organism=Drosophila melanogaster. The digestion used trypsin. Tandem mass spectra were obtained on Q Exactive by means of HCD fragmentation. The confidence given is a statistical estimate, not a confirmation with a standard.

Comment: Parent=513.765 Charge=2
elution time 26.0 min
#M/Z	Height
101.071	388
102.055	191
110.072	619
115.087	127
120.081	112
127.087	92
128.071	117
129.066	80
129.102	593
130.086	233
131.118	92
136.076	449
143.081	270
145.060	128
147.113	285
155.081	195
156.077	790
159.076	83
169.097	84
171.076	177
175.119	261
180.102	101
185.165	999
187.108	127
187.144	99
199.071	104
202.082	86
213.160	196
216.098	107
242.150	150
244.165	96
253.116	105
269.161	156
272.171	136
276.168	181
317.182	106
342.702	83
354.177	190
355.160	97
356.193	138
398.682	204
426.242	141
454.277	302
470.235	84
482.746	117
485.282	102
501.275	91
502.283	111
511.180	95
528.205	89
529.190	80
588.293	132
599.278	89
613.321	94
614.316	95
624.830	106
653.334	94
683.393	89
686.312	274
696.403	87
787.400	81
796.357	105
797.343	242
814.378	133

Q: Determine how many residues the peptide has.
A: Residues: 9.

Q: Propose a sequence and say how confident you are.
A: VLQSENSIH
Confidence: confident

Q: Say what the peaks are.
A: 156.077: y1, 269.161: y2, 356.193: y3, 470.235: y4, 599.278: y5, 686.312: y6, 213.160: b2, 796.357: y7-H2O, 797.343: y7-NH3, 398.682: y7-H2O++, 185.165: a2, 101.071: immonium Q, 102.055: immonium E, 110.072: immonium H

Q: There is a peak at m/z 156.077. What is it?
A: Ion y1 is the peak at m/z 156.077: the last residue (H), charge 1+.

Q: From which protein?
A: Retrovirus-related Env polyprotein from transposon gypsy (env, P10403), residues 256 to 264; number of other genes with the same peptide: 1.

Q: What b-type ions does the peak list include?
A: b2.